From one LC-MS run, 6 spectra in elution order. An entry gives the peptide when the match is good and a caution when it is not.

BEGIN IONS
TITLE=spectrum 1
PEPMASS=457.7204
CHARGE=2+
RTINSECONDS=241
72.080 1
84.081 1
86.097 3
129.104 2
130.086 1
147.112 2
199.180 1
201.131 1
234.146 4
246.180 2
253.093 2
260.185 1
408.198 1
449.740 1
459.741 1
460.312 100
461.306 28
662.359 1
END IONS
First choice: DHAELMAK
Estimated probability: 90%
Peak identities:
imm L/I	86.097
y1	147.112
b2	253.093
y1-H2O	129.104
y1-NH3	130.086
y6	662.359
imm K-NH3	84.081

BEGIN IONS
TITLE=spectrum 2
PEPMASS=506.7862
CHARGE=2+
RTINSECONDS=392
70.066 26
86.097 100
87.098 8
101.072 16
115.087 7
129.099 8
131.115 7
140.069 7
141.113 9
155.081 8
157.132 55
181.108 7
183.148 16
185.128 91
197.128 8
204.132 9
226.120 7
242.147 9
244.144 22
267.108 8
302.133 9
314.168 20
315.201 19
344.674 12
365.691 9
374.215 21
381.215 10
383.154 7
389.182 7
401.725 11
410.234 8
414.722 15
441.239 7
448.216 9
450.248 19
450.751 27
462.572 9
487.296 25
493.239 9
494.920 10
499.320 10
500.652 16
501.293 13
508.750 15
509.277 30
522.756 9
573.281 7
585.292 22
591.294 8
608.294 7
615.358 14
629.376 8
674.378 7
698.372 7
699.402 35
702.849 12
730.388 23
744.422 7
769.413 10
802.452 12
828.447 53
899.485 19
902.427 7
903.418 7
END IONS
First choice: LAEAEALAPK
Estimated probability: 50%
Could also be: LAEAEAIAPK (50%)
Peak identities (best match):
imm L/I	86.097
b2	185.128
a2	157.132
y8	828.447
y7	699.402
imm P	70.066
b6	585.292
b3	314.168
y9++	450.248
y3	315.201
y9	899.485
y8++	414.722
y5	499.320
b8	769.413
b7	698.372
y9-H2O++	441.239

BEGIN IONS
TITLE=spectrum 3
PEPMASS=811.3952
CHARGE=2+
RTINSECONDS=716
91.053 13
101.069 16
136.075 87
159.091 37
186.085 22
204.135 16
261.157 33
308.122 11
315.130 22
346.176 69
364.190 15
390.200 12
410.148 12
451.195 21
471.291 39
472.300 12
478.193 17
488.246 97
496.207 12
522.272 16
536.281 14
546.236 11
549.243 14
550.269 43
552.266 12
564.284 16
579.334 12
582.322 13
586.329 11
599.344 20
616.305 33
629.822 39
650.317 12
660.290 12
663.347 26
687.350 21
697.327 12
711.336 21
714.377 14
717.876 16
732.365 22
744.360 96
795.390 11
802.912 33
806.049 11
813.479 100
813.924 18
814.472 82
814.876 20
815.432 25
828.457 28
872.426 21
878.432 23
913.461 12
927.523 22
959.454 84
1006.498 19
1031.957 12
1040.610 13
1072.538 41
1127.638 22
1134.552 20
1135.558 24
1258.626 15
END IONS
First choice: VTYWLSQGAQPSER
Estimated probability: 99%
Peak identities:
y4	488.246
y7	744.360
imm Y	136.075
y9	959.454
b3-H2O	346.176
b4	550.269
y10	1072.538
y11++	629.822
imm W	159.091
y5	616.305
b5	663.347
b10 13C	1135.558
b7	878.432
int. QG	186.085
b6-H2O	732.365
y8	872.426
y12++	711.336
int. TYW	451.195
y6	687.350
b10	1134.552
b9	1006.498
int. TYWL	564.284
a4	522.272
y11	1258.626
b3	364.190

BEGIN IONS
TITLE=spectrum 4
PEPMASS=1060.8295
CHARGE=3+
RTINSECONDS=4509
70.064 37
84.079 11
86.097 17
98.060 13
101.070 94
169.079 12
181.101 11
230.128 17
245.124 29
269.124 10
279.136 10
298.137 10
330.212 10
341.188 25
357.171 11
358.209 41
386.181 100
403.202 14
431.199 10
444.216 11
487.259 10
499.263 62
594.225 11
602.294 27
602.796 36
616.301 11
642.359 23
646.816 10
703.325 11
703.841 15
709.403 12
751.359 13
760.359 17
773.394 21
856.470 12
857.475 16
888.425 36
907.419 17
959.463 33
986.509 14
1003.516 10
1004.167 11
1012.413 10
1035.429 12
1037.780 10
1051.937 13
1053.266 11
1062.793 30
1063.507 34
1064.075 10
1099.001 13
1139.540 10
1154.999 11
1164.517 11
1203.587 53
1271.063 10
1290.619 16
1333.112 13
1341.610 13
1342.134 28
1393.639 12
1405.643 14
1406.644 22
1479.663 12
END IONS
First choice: AWQLPLFEEYQEQLDSPFADMGNIGGPK
Estimated probability: 90%
Peak identities:
b3	386.181
imm Q	101.070
b4	499.263
y12	1203.587
y4	358.209
imm P	70.064
y12++ 13C	602.796
y9	888.425
y10	959.463
y12++	602.294
y7	642.359
y14 13C	1406.644
y8	773.394
a2	230.128
imm L/I	86.097
y13	1290.619
y14	1405.643
y15-NH3++	751.359
y24-NH3++	1333.112
y24++	1341.610
b6	709.403
b7	856.470
int. PLFEE	616.301
y14++	703.325

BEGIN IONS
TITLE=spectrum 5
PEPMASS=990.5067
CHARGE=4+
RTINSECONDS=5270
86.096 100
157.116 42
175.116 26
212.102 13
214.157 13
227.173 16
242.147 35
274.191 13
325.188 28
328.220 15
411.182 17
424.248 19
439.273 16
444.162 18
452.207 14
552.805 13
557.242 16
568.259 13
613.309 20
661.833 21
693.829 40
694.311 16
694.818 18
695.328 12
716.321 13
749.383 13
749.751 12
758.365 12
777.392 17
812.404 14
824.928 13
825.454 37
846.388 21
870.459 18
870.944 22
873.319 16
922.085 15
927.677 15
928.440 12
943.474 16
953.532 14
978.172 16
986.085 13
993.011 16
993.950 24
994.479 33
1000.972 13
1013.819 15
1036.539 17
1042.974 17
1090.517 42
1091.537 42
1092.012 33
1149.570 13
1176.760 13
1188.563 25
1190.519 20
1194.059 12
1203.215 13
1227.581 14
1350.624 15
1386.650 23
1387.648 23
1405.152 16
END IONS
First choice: AELDAIQAELDGILLTIPNLPDASVPVGASEDDNVEVR
Estimated probability: 60%
Peak identities:
imm L/I	86.096
y21++	1090.517
y13++	693.829
y1	175.116
y23-H2O++	1188.563
y13 13C	1387.648
y13	1386.650
y7	846.388
b6	613.309
y11	1190.519
b10-H2O	1036.539
b4-H2O	411.182
int. LLT	328.220
b8	812.404
y2	274.191
y18++	928.440

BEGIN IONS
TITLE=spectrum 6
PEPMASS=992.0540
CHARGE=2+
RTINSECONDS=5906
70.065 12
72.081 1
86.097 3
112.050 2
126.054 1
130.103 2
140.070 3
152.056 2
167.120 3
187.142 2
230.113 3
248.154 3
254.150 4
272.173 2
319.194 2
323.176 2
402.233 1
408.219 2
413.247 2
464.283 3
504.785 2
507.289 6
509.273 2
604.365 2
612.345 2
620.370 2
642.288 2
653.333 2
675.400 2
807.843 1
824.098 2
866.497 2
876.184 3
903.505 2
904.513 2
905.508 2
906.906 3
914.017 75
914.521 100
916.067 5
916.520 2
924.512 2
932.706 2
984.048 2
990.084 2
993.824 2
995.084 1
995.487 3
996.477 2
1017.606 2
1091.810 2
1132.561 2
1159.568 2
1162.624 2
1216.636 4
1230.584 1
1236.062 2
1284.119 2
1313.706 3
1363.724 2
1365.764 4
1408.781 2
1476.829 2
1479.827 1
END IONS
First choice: GVPPGVIFEALEVALATATK
Estimated probability: 90%
Peak identities:
y18++ 13C	914.521
y18++	914.017
imm P	70.065
b6	507.289
b3	254.150
int. PPGVI	464.283
imm L/I	86.097
b5	408.219
y18-NH3++	905.508
y6	604.365
y3	319.194
y14	1476.829
b7	620.370
y13	1363.724
y7	675.400
y9	903.505
y4-H2O	402.233
imm V	72.081

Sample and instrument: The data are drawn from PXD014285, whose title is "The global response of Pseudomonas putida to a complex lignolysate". Source species: Pseudomonas putida KT2440. Conditions of this sample: strain: KT2440; material: cell pellet; time: 10 hours. Digest: trypsin. Instrument: 6550 iFunnel Q-TOF LC/MS.